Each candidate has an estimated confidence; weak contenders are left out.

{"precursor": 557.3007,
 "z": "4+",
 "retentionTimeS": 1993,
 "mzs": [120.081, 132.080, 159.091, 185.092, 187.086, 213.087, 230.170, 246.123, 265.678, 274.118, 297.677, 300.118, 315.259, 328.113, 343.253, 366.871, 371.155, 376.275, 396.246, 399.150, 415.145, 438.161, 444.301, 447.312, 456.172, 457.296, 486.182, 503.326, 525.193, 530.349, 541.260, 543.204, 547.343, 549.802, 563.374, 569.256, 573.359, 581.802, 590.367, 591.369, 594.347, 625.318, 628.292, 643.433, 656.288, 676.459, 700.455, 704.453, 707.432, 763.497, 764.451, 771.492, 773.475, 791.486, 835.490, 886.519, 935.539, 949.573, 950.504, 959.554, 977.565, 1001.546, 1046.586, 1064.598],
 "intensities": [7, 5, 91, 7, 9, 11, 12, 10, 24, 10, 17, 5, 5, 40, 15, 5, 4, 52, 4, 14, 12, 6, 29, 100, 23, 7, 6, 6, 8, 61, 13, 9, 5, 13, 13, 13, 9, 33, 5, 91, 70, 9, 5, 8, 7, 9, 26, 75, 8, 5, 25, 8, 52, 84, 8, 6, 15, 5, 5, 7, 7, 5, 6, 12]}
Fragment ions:
376.275 y1
447.312 y2
594.347 y3
297.677 y3²⁺
707.432 y4
764.451 y5
835.490 y6
581.802 y9²⁺
625.318 y10²⁺
343.253 b1
444.301 b2
591.369 b3
704.453 b4
791.486 b5
977.565 b6
1064.598 b7
530.349 y3-CH4SO
265.678 y3-CH4SO²⁺
643.433 y4-CH4SO
700.455 y5-CH4SO
771.492 y6-CH4SO
886.519 y7-CH4SO
1001.546 y8-CH4SO
549.802 y9-CH4SO²⁺
573.359 b3-H2O
773.475 b5-H2O
959.554 b6-H2O
1046.586 b7-H2O
315.259 a1
563.374 a3
676.459 a4
949.573 a6
185.092 int SP
213.087 int PD
246.123 int SW-CO
274.118 int SW
300.118 int SPD
328.113 int PDD
399.150 int PDDA
415.145 int SPDD
456.172 int PDDAG
569.256 int PDDAGI
120.081 imm. F
159.091 imm. W
230.170 whole tag
Candidate peptides:
1) [+229.1629]-ITFLSWSPDDAGIM[+15.9949]AK[+229.1629]	confident
Molecular formula: C96[13C]8H162N20[15N]2O29S
Calculated monoisotopic mass: 2225.1808 Da
Mass error: -3.2 ppm
Cleavages seen: 13 of 15
Protein's organism: Chaetomium thermophilum
Order not shown by the fragments: P8-D10

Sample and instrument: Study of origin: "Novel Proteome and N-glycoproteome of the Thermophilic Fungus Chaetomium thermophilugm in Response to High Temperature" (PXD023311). Origin (species): Thermochaetoides thermophila. Protein digestion was performed with trypsin. The peptide ions were fragmented by HCD; the mass spectrometer was Q Exactive Plus.